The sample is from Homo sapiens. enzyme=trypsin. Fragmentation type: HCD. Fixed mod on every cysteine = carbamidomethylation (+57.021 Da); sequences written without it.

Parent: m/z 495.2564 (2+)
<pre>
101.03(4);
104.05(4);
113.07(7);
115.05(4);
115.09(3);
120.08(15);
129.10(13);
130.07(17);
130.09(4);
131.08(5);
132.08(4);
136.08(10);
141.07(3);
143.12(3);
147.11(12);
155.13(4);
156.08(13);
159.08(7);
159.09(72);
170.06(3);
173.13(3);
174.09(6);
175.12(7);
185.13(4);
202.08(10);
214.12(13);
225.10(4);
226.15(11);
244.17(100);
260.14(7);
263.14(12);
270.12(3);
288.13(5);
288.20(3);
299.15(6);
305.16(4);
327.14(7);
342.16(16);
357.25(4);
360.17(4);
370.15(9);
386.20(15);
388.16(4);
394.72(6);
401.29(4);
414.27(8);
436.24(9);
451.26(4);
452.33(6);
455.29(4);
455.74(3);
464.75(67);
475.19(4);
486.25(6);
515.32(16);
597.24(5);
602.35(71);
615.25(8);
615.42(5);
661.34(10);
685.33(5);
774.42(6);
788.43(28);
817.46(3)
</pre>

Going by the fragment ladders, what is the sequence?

The precursor at m/z 495.2564 with charge 2+ has a neutral mass of 988.498 Da.

y ions in order from the C-terminus, measured from water plus a proton (19.018):
y1 147.11: +128.09 = K
y2 244.17: +97.06 = P
y3 357.25: +113.08 = L/I
y4 414.27: +57.02 = G
y5 515.32: +101.05 = T
y6 602.35: +87.03 = S
y7 788.43: +186.08 = W
From the last y ion to the whole peptide (MH+): 201.08 = a gap consistent with N + S

Reading the b ions from the N-terminus, with a proton (1.007) as the start:
b1 101.03: +100.02 = G with the terminal +43.01
b2 202.08: +101.05 = T
b3 388.16: +186.08 = W
b4 475.19: +87.03 = S

The peptide assignment is (carb)-GTWSTGLPK, for which the calculated mass is 988.498 Da. The mass differences alone cannot distinguish L from I.

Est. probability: 0.99
Ions assigned: b(1) at 101.03, y(1)-18 at 129.10, y(1)-17 at 130.09, int(TG-28) at 131.08, int(TG-18) at 141.07, y(1) at 147.11, int(TG) at 159.08, imm W at 159.09, a(2) at 174.09, b(2) at 202.08, y(2)-18 at 226.15, y(2) at 244.17, int(TW-28) at 260.14, int(TW-18) at 270.12, int(TW) at 288.13, y(3) at 357.25, a(3) at 360.17, b(3)-18 at 370.15, y(7)-17^2 at 386.20, b(3) at 388.16, y(7)^2 at 394.72, y(4) at 414.27, y(8)-18^2 at 436.24, b(4) at 475.19, precursor-18^2 at 486.25, y(5) at 515.32, y(6) at 602.35, b(6)-18 at 615.25, y(7) at 788.43